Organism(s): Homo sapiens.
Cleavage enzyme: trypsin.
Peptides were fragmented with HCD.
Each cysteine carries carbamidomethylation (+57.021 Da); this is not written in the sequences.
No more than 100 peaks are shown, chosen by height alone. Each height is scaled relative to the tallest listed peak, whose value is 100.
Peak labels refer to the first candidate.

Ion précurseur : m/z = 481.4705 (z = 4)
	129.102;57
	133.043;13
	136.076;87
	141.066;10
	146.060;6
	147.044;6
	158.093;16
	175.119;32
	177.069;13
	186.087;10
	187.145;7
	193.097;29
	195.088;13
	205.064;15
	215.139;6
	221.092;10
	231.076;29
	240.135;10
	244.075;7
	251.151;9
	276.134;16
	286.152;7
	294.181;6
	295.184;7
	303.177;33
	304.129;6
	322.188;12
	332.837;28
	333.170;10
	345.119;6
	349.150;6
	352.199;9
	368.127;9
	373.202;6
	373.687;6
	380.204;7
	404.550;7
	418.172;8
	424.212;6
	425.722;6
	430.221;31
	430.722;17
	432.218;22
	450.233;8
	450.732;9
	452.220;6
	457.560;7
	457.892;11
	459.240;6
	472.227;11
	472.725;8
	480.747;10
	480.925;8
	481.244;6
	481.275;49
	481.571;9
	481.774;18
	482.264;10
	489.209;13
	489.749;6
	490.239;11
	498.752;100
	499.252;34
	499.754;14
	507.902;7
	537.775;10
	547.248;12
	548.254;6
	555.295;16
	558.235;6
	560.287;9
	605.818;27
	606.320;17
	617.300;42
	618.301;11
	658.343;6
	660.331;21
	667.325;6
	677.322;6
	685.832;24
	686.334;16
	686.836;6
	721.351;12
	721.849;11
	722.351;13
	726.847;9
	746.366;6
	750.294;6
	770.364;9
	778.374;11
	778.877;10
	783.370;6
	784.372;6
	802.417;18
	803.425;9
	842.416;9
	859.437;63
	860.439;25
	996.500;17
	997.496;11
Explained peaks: 175.119 -> y1 +R | 303.177 -> y2 +Q | 432.218 -> y3 +E | 617.300 -> y5 +GQ | 373.202 -> y6²⁺ +K | 802.417 -> y7 +G | 859.437 -> y8 +G | 430.221 -> y8²⁺ | 996.500 -> y9 +H | 498.752 -> y9²⁺ | 332.837 -> y9³⁺ | 555.295 -> y10²⁺ +L | 605.818 -> y11²⁺ +T | 685.832 -> y12²⁺ +C | 457.560 -> y12³⁺ | 721.351 -> y13²⁺ +A | 778.374 -> y14²⁺ +N | 205.064 -> b2 +M(ox)G | 368.127 -> b3 +Y | 158.093 -> y1-NH3 | 286.152 -> y2-NH3 | 842.416 -> y8-NH3 | 489.749 -> y9-H2O²⁺ | 490.239 -> y9-NH3²⁺ | 677.322 -> y12-NH3²⁺ | 141.066 -> b2-CH4SO | 304.129 -> b3-CH4SO | 418.172 -> b4-CH4SO | 489.209 -> b5-CH4SO | 177.069 -> a2 | 186.087 -> internal NA | 187.145 -> internal TL-CO | 193.097 -> internal GY-CO | 195.088 -> internal HG | 215.139 -> internal TL | 221.092 -> internal GY | 251.151 -> internal LH | 349.150 -> internal YNA | 352.199 -> internal TLH | 380.204 -> internal HGGK | 133.043 -> imm C(cam) | 136.076 -> imm Y | 333.170 -> y9³⁺ isotope | 430.722 -> y8²⁺ isotope | 457.892 -> y12³⁺ isotope | 499.252 -> y9²⁺ isotope | 499.754 -> y9²⁺ 2nd isotope | 606.320 -> y11²⁺ isotope | 618.301 -> y5 isotope | 686.334 -> y12²⁺ isotope | 686.836 -> y12²⁺ 2nd isotope | 721.849 -> y13²⁺ isotope | 722.351 -> y13²⁺ 2nd isotope | 778.877 -> y14²⁺ isotope | 803.425 -> y7 isotope | 860.439 -> y8 isotope | 997.496 -> y9 isotope
Assignment: M(ox)GYNACTLHGGKGQEQR - 0.99
Formula: C77H123N27O27S2
Precursor mass error: +0.3 ppm
Share of listed intensity explained: 69%
Cleavages seen: 14 of 16
From protein: Probable ATP-dependent RNA helicase DDX23 (DDX23, Q9BUQ8)
Neutral mass: 1921.853 Da
Residues the ladder does not order: M1-G2, G13-Q14